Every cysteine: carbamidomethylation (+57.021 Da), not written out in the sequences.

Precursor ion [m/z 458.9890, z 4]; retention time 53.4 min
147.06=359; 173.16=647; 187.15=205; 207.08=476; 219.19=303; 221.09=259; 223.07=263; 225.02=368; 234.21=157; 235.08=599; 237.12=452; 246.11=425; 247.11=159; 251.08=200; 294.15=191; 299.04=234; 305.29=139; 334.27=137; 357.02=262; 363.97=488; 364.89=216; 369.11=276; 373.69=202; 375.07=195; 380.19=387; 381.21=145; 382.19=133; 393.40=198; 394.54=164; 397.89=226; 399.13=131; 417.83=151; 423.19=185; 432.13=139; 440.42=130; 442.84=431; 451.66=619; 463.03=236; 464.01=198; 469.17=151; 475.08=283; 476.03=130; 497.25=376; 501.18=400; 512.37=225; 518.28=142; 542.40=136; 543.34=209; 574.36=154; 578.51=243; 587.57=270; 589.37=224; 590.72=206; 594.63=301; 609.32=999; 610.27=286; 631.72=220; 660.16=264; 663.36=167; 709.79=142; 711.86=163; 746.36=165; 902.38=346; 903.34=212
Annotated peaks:
* 147.06 = y1
* 246.11 = y2
* 375.07 = y3
* 512.37 = y4
* 609.32 = y5
* 305.29 = y5++
* 746.36 = y6
* 373.69 = y6++
* 423.19 = y7++
* 902.38 = y8
* 451.66 = y8++
* 501.18 = y9++
* 587.57 = y11++
* 251.08 = b2
* 497.25 = b4
* 660.16 = b5
* 223.07 = a2
* 469.17 = a4
* 610.27 = y5 M+1
* 903.34 = y8 M+1
Candidate sequences:
#1 YSFVYATVGVHPHEVK | 0.99
Elemental formula: C87H125N21O23 | Mass error: +0.6 ppm | Explained intensity: 37% | Bonds covered: 12 of 15 | Protein match: Hydrolase, TatD family (HMPREF0389_00352, D6GRZ6) | Organism: Filifactor alocis | Measured neutral mass: 1831.927 Da

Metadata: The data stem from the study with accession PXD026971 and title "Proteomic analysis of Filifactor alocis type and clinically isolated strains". Sampled organism(s): Filifactor alocis. The study compares the whole proteomes of a Filifactor alocis reference strain and nine clinical oral isolates by label-free quantification, in triplicate cultures per strain. Strains carrying the RTX toxin gene ftxA are compared with strains lacking it. Plate-grown cells (FAA, anaerobic, 3 days) suspended in PBS, digested with PreOmics iST kit; nano-LC C18 (EASY-Spray) 110 min gradient, Orbitrap Fusion DDA, HCD ion trap MS/MS; pooled reference sample for Progenesis label-free quantification. Conditions of this sample: material: cells; medium: fastidious anaerobe agar; time: 3 days; extract: tryptic digest (PreOmics iST). For digestion, trypsin was used. The peptide ions were fragmented by HCD; the mass spectrometer was Orbitrap Fusion. The fragment scans are low resolution (about ±0.5 m/z).